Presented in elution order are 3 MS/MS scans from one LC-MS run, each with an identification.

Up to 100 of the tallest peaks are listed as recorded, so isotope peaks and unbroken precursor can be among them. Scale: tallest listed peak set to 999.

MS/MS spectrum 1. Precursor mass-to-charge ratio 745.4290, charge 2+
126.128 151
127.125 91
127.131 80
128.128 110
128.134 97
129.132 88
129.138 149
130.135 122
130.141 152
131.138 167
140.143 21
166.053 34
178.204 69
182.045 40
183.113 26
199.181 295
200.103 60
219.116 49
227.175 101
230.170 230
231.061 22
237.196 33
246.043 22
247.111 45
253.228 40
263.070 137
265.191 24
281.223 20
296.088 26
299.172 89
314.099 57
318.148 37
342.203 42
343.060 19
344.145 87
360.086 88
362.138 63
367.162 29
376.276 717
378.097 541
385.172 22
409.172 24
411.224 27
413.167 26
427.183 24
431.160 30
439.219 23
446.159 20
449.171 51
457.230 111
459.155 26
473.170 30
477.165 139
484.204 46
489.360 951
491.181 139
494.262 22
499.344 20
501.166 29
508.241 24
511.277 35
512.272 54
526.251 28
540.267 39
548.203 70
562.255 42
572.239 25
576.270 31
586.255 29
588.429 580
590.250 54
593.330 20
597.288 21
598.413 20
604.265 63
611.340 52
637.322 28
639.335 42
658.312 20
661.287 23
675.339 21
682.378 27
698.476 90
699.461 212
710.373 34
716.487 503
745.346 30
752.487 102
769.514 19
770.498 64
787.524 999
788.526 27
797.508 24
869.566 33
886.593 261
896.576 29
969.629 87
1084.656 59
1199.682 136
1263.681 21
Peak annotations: 787.524 y(5), 489.360 y(2), 376.276 y(1), 588.429 y(3), 378.097 int. DDM(ox), 716.487 y(4), 199.181 a(2), 886.593 y(6), 230.170 cleaved tag, 699.461 y(4)-NH3, 131.138 reporter ion, 130.141 reporter ion, 126.128 reporter ion, 129.138 reporter ion, 477.165 int. DDM(ox)V, 491.181 int. IDDM(ox), 263.070 int. DM(ox), 1199.682 y(9)-CH4SO, 130.135 reporter ion, 457.230 b(4), 128.128 reporter ion, 227.175 b(2), 128.134 reporter ion, 127.125 reporter ion, 698.476 y(4)-H2O, 299.172 int. VAQ, 129.132 reporter ion, 344.145 int. IDD, 969.629 y(7)-CH4SO, 127.131 reporter ion, 770.498 y(5)-NH3, 362.138 int. DM(ox)V, 604.265 b(5), 200.103 int. AQ, 1084.656 y(8)-CH4SO, 219.116 int. M(ox)V-CO, 247.111 int. M(ox)V, 342.203 b(3), 639.335 b(6)-CH4SO, 540.267 b(5)-CH4SO, 318.148 int. M(ox)VA, 710.373 b(7)-CH4SO, 869.566 y(6)-NH3, 576.270 a(5), 586.255 b(5)-H2O, 788.526 y(5) iso1, 439.219 b(4)-H2O, 231.061 int. DD, 1263.681 y(9)
Plausible peptides:
- LIDDM(ox)VAQVLK(tmt) | 99%
Precursor error: +0.7 ppm; Neutral mass: 1488.843 Da

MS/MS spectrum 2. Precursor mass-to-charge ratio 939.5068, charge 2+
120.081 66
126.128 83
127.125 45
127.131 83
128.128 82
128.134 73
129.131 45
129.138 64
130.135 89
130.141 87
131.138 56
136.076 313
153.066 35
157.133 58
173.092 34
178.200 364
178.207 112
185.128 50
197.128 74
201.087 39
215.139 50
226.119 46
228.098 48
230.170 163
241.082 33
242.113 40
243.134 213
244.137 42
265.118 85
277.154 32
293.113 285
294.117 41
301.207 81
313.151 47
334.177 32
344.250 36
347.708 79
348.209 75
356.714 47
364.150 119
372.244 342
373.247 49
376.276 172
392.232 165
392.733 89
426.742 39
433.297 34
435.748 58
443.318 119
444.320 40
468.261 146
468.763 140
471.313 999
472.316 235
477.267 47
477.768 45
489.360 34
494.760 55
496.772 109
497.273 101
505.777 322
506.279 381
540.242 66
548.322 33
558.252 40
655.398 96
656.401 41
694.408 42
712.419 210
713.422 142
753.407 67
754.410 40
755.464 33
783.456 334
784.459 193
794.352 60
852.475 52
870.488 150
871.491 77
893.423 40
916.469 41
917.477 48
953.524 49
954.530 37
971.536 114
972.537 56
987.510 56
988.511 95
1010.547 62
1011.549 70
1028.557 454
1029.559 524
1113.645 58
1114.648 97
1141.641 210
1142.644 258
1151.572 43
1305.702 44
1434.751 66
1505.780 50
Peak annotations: 471.313 b(3), 1029.559 b(10) iso1, 1028.557 b(10), 372.244 b(2), 783.456 b(7), 136.076 Y immonium, 1142.644 b(11) iso1, 472.316 b(3) iso1, 243.134 y(2)-H2O, 712.419 b(6), 1141.641 b(11), 784.459 b(7) iso1, 230.170 cleaved tag, 870.488 b(8), 713.422 b(6) iso1, 364.150 int. YEA, 443.318 a(3), 971.536 b(9), 655.398 b(5), 130.135 reporter ion, 130.141 reporter ion, 127.131 reporter ion, 126.128 reporter ion, 128.128 reporter ion, 301.207 b(1), 871.491 b(8) iso1, 128.134 reporter ion, 1011.549 b(10)-H2O iso1, 129.138 reporter ion, 1010.547 b(10)-H2O, 1113.645 a(11), 972.537 b(9) iso1, 131.138 reporter ion, 852.475 b(8)-H2O, 373.247 b(2) iso1, 953.524 b(9)-H2O, 313.151 int. PSGA, 127.125 reporter ion, 129.131 reporter ion, 244.137 y(2)-H2O iso1, 694.408 b(6)-H2O, 656.401 b(5) iso1, 444.320 a(3) iso1, 242.113 int. PSG, 954.530 b(9)-H2O iso1, 344.250 a(2), 755.464 a(7), 334.177 int. GIY
Plausible peptides:
- (tmt)-AAVPSGASTGIYEALEL | 99%
Precursor error: +0.3 ppm; Neutral mass: 1876.999 Da; Specificity: one end was not made by the enzyme

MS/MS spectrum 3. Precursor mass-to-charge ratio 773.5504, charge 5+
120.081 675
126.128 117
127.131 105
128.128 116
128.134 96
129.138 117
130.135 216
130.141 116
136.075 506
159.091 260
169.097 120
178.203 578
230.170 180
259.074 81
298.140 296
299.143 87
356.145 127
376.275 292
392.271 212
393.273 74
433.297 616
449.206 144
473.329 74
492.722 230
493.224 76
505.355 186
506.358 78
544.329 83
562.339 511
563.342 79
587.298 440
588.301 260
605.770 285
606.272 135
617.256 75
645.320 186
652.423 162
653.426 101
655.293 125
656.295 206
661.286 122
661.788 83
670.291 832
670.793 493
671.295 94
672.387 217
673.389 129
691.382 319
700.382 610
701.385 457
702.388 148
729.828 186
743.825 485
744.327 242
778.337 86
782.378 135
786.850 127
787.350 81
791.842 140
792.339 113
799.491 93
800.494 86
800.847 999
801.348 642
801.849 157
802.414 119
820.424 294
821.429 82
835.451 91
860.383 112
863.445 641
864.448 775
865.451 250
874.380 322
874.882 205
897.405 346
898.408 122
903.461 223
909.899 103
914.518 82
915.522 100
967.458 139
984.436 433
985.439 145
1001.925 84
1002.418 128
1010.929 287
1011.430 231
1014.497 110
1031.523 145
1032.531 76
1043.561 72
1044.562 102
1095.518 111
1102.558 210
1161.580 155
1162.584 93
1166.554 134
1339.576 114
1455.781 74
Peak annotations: 800.847 b(11)^2+, 670.291 b(9)^2+, 120.081 F immonium, 801.348 b(11)^2+ iso1, 433.297 y(2), 562.339 y(3), 136.075 Y immonium, 670.793 b(9)^2+ iso1, 743.825 b(10)^2+, 984.436 b(6), 897.405 b(5), 874.380 b(12)^2+, 691.382 y(4), 820.424 y(5), 376.275 y(1), 1010.929 b(15)^2+, 605.770 b(8)^2+, 159.091 W immonium, 744.327 b(10)^2+ iso1, 1011.430 b(15)^2+ iso1, 492.722 b(6)^2+, 903.461 y(6)-CH4SO, 130.135 reporter ion, 1102.558 y(8)-CH4SO, 874.882 b(12)^2+ iso1, 645.320 b(3), 230.170 cleaved tag, 801.849 b(11)^2+ iso2, 985.439 b(6) iso1, 1031.523 y(7)-CH4SO, 449.206 b(5)^2+, 791.842 b(11)-H2O^2+, 967.458 y(6), 782.378 b(4), 606.272 b(8)^2+ iso1, 1166.554 y(8), 1002.418 b(15)-NH3^2+, 356.145 int. PEE, 661.286 b(9)-H2O^2+, 898.408 b(5) iso1, 802.414 y(5)-H2O, 126.128 reporter ion, 129.138 reporter ion, 128.128 reporter ion, 130.141 reporter ion, 1339.576 b(9), 792.339 b(11)-H2O^2+ iso1, 1095.518 y(7), 127.131 reporter ion, 909.899 b(13)^2+, 128.134 reporter ion, 671.295 b(9)^2+ iso2, 1001.925 b(15)-H2O^2+, 544.329 y(3)-H2O, 661.788 b(9)-H2O^2+ iso1, 821.429 y(5) iso1, 563.342 y(3) iso1, 493.224 b(6)^2+ iso1, 1032.531 y(7)-CH4SO iso1, 617.256 int. PEEFN
Plausible peptides:
- (tmt)-WNDHDSPEEFNFASDVLDYWAQM(ox)EEEGK(tmt) via the M+1 peak | 99%
Neutral mass: 3862.716 Da (M+1 peak)

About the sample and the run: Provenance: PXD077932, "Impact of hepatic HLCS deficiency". Sample origin: Mus musculus. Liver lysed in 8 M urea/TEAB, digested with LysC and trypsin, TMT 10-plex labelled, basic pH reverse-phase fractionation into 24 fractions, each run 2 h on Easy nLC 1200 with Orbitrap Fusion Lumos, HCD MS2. Experimental condition: run type: fraction series; material: liver; genotype: Hlcs floxed; time: 24 h fasted; tmt mix: eGFP-injected control and iCre-injected Hlcs liver knockout; fraction: 14. The peptides result from digestion with trypsin. Spectra from Orbitrap Fusion Lumos, fragmentation method HCD.